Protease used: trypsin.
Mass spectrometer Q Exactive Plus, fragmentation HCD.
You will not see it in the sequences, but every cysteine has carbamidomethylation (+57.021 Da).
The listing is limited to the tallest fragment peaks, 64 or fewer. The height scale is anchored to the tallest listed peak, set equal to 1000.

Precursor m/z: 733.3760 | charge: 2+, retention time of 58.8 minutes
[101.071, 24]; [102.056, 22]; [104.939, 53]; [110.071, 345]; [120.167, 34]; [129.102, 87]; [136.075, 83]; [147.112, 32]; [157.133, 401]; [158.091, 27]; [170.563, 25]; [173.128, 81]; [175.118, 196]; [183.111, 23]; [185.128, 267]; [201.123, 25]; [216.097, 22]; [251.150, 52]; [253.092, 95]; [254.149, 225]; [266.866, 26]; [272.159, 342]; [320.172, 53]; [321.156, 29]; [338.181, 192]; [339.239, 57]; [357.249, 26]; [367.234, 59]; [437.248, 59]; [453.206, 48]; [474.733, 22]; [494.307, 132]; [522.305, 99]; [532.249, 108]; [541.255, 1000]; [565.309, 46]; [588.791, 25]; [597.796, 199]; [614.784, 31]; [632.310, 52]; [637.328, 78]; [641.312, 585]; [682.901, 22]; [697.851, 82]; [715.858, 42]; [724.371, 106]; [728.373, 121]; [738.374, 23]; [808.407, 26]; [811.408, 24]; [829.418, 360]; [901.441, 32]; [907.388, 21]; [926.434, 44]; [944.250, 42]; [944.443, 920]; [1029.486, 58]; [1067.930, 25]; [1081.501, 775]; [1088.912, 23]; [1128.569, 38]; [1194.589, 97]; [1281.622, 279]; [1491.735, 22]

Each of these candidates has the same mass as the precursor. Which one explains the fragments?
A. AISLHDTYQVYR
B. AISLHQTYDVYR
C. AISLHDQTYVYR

A

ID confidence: high, 99%
Assignments:
- y1, 175.118
- y2, 338.181
- y3, 437.248
- y4, 565.309
- y5, 728.373
- y6, 829.418
- y7, 944.443
- y8, 1081.501
- y8++, 541.255
- y9, 1194.589
- y9++, 597.796
- y10, 1281.622
- y10++, 641.312
- y11++, 697.851
- b2, 185.128
- b3, 272.159
- b5, 522.305
- b6, 637.328
- b7, 738.374
- b8, 901.441
- b9, 1029.486
- b10, 1128.569
- y1-NH3, 158.091
- y2-H2O, 320.172
- y2-NH3, 321.156
- y6-H2O, 811.408
- y7-H2O, 926.434
- y8-H2O++, 532.249
- y9-H2O++, 588.791
- y10-H2O++, 632.310
- b3-H2O, 254.149
- b4-H2O, 367.234
- a2, 157.133
- a5, 494.307
- p-H2O++, 724.371
- int. IS-CO, 173.128
- int. IS-H2O, 183.111
- int. IS, 201.123
- int. LH, 251.150
- int. HD, 253.092
- int. SLHD, 453.206
- imm Q, 101.071
- imm H, 110.071
- imm Y, 136.075